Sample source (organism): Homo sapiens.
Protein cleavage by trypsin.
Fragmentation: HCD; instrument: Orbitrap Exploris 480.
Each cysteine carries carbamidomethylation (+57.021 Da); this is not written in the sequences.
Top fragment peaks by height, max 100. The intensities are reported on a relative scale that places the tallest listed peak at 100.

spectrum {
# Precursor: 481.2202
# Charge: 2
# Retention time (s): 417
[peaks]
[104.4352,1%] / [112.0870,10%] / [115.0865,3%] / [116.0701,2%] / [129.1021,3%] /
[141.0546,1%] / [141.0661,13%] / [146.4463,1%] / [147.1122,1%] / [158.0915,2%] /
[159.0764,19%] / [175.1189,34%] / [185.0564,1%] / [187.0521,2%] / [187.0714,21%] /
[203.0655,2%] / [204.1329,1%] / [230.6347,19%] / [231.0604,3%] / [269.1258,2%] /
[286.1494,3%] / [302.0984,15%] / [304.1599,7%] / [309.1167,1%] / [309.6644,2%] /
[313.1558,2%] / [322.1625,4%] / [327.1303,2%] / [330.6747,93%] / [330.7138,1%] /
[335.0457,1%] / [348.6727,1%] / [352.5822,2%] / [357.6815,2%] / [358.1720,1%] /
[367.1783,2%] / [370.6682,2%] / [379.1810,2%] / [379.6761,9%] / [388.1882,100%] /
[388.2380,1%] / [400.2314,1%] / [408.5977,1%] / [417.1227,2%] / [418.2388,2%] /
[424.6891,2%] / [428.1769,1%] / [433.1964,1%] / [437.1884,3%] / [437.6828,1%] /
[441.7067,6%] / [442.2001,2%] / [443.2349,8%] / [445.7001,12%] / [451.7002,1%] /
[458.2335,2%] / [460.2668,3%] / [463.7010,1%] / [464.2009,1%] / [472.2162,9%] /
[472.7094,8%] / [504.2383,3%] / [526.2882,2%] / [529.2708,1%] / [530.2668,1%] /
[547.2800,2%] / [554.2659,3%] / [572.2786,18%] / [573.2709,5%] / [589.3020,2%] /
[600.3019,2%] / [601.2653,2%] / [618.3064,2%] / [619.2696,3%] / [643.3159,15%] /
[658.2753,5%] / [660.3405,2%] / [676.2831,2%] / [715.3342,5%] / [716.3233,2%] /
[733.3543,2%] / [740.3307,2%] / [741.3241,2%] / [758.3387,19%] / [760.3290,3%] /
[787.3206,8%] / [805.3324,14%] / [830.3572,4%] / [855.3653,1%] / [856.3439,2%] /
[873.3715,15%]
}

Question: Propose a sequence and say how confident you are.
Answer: ADDAERER
Chance of being right: 99%

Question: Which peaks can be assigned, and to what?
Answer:
mz,ion
112.0870,R-NH3 immonium
158.0915,y1-NH3
159.0764,a2
175.1189,y1
187.0714,b2
203.0655,int. DD-CO
231.0604,int. DD
286.1494,y2-H2O
302.0984,b3
304.1599,y2
322.1625,y5-NH3++
330.6747,y5++
379.1810,y6-H2O++
379.6761,y6-NH3++
388.1882,y6++
437.1884,y7-NH3++
443.2349,y3-NH3
445.7001,y7++
460.2668,y3
472.2162,prec-H2O++
472.7094,prec-NH3++
572.2786,y4-NH3
589.3020,y4
643.3159,y5-NH3
658.2753,b6
660.3405,y5
758.3387,y6-NH3
787.3206,b7
873.3715,y7-NH3